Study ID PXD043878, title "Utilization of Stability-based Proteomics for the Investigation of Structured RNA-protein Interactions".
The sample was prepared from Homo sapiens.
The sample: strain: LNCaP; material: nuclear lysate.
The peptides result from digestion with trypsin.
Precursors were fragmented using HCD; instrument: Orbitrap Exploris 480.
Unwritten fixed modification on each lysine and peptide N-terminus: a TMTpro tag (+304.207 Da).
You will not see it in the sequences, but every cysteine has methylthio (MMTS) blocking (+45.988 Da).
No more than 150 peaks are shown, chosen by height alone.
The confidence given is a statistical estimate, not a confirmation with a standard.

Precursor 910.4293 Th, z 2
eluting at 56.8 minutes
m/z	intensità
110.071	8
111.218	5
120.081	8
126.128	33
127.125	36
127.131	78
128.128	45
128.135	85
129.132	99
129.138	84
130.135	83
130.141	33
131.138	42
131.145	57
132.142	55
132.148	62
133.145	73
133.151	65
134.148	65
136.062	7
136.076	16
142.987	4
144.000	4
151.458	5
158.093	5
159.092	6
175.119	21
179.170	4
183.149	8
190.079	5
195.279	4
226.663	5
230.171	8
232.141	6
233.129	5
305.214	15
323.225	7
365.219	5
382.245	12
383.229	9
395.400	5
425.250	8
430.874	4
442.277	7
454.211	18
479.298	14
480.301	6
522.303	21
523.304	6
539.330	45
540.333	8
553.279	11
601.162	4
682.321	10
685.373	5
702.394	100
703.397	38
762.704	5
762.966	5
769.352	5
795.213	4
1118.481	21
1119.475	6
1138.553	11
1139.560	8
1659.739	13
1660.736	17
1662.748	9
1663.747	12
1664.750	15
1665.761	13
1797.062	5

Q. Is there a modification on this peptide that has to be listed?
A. None.

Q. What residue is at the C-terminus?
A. It is arginine (R).

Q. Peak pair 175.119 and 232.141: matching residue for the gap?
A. Difference 57.022, in line with glycine (G) (residue mass 57.021).

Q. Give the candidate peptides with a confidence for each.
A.
1. CVESFSDYPPLGR (prob. 0.99)

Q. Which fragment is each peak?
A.
120.081 imm. F
126.128 tag reporter
127.125 tag reporter
127.131 tag reporter
128.128 tag reporter
128.135 tag reporter
129.132 tag reporter
129.138 tag reporter
130.135 tag reporter
130.141 tag reporter
131.138 tag reporter
131.145 tag reporter
132.142 tag reporter
132.148 tag reporter
133.145 tag reporter
133.151 tag reporter
134.148 tag reporter
136.076 imm. Y
158.093 y1-17
175.119 y1
232.141 y2
305.214 tag ion
365.219 internal-PPLG
425.250 y4-17
442.277 y4
454.211 b1
522.303 y5-17
523.304 y5-17 13C
539.330 y5
540.333 y5 13C
553.279 b2
682.321 b3
685.373 y6-17
702.394 y6
703.397 y6 13C
769.352 b4
1118.481 b7
1119.475 b7 13C
1138.553 y10
1139.560 y10 13C

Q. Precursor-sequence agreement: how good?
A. The calculated m/z equals 910.4375; accordingly, the error equals -9.1 ppm.

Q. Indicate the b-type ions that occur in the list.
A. b1, b2, b3, b4 and b7.

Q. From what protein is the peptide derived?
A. Elongation factor 1-alpha 1 (EEF1A1, P68104), residues 411 to 423; number of other genes with the same peptide: 1.

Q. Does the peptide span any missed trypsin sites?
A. Count: 0.